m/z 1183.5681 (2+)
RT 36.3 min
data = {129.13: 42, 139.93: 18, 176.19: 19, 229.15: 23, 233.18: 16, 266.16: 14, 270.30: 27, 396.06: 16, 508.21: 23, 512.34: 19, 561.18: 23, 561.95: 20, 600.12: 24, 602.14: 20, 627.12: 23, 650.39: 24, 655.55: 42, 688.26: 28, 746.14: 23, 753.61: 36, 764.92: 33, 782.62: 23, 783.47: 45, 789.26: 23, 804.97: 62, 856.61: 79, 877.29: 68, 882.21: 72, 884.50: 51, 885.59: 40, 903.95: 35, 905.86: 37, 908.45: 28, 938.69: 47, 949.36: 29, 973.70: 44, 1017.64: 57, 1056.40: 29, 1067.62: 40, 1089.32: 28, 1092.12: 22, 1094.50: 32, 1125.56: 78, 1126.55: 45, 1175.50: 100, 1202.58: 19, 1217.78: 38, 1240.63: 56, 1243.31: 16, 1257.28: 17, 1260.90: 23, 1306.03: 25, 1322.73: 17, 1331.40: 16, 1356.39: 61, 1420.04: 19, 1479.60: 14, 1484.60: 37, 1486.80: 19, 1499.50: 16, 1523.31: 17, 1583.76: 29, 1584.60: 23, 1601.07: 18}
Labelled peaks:
* 270.30 = y2-H2O
* 508.21 = b4
* 655.55 = b5
* 753.61 = y6
* 783.47 = b6
* 856.61 = y14++
* 882.21 = y7 or b7
* 973.70 = y16++
* 1125.56 = y9
* 1175.50 = p-NH3++
* 1240.63 = y10
* 1484.60 = y12
* 1583.76 = y13
* 1584.60 = y13 isotope
Shortlist: {"KEYSFKVEDDENEHQLSLR": "confident"}
Formula: C102H156N28O37
Mass error: +1.3 ppm
Share of listed intensity explained: 33%
Backbone bonds with an ion: 8 of 18
Observed mass: 2365.122 Da
Order not fixed by the main ion series: K1-Y3, E8-D9, E11-E13, H14-R19

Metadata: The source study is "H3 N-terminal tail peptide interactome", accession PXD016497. Taxonomy: Xenopus laevis. Experimental condition: material: egg extract; extract: biotinylated H3.3 N-terminal tail peptide pull-down, streptavidin beads. Protease used: trypsin. Instrument = Orbitrap Fusion; fragmentation = HCD. Fragment masses are of low resolution, good to about 0.5 m/z.